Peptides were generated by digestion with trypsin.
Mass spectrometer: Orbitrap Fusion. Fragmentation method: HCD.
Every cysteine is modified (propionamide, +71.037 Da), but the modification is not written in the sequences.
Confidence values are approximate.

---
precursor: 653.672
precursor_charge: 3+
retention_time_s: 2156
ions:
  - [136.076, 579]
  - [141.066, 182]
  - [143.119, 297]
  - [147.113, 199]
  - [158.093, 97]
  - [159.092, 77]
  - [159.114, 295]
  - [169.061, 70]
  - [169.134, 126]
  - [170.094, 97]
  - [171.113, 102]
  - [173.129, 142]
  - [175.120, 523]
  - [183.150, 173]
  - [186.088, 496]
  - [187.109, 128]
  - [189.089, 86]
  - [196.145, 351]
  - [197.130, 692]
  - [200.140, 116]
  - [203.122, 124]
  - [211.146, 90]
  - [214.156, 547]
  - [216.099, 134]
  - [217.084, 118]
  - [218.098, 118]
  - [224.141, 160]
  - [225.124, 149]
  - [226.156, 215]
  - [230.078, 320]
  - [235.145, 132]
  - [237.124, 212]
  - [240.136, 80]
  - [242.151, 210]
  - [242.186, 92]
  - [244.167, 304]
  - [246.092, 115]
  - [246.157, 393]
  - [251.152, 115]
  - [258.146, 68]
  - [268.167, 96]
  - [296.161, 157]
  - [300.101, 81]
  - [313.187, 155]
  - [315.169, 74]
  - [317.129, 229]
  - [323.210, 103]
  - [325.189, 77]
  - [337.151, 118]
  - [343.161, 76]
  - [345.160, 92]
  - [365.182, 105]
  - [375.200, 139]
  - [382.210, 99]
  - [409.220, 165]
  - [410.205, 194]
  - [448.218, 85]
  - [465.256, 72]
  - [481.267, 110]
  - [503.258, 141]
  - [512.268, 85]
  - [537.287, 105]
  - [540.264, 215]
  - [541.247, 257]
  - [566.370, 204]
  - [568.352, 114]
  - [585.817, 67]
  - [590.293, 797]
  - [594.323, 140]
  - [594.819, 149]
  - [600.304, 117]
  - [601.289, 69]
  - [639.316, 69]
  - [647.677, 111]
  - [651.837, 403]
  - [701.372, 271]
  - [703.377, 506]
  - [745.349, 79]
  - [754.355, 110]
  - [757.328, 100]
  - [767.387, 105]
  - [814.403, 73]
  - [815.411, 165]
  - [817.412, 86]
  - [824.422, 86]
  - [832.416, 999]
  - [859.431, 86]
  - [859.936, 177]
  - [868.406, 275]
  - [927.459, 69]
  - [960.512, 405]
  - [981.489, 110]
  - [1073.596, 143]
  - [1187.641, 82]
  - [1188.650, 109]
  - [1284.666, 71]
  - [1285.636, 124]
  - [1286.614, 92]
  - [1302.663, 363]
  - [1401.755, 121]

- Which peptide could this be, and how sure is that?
  1) QLANMVN[Deamidated]NLKEISQEAR - fairly confident, 95%

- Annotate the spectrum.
  175.120 y1
246.157 y2
375.200 y3
503.258 y4
590.293 y5
703.377 y6
832.416 y7
960.512 y8
1073.596 y9
1187.641 y10
594.323 y10++
1302.663 y11
651.837 y11++
701.372 y12++
859.431 y15++
242.151 b2
313.187 b3
158.093 y1-NH3
814.403 y7-H2O
1284.666 y11-H2O
1285.636 y11-NH3
224.141 b2-H2O
225.124 b2-NH3
296.161 b3-NH3
409.220 b4-H2O
410.205 b4-NH3
540.264 b5-H2O
541.247 b5-NH3
754.355 b7-H2O
868.406 b8-H2O
981.489 b9-H2O
214.156 a2
186.088 AN internal
216.099 SQ internal
218.098 NM-CO internal
230.078 N[Deamidated]N internal
240.136 KE-H2O internal
242.186 LK internal
246.092 NM internal
258.146 KE internal
317.129 ANM internal
343.161 N[Deamidated]NL internal
345.160 NMV internal
594.819 y10++ isotope
1188.650 y10 isotope